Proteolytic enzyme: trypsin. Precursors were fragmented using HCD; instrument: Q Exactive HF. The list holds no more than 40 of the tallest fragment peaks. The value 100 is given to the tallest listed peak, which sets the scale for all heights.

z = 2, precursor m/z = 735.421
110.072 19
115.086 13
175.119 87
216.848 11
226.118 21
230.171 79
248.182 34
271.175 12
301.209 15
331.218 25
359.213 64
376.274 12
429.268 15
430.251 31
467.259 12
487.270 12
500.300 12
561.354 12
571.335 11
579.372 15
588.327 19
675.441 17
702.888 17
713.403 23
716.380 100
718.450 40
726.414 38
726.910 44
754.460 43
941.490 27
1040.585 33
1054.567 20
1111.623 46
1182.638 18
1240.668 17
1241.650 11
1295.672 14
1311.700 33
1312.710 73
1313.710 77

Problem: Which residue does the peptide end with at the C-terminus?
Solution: Residue: arginine (R).

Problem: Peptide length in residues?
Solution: 11 residues long.

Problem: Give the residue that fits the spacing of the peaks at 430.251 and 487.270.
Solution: The gap is 57.019, which matches glycine (G), residue mass 57.021.

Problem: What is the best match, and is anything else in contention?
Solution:
  [TMT6plex]-EAGTQPQLQIR [very high]

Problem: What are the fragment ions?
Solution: y1 175.119; y6 754.460; y9 1040.585; y10 1111.623; b1 359.213; b2 430.251; b3 487.270; b4 588.327; b5 716.380; b7 941.490; b8 1054.567; b9 1182.638; y2-NH3 271.175; a1 331.218; precursor-H2O^2 726.414; precursor-NH3^2 726.910; int QP 226.118; int QPQL 467.259; intact tag 230.171

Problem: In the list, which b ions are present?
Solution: b1, b2, b3, b4, b5, b7, b8 and b9.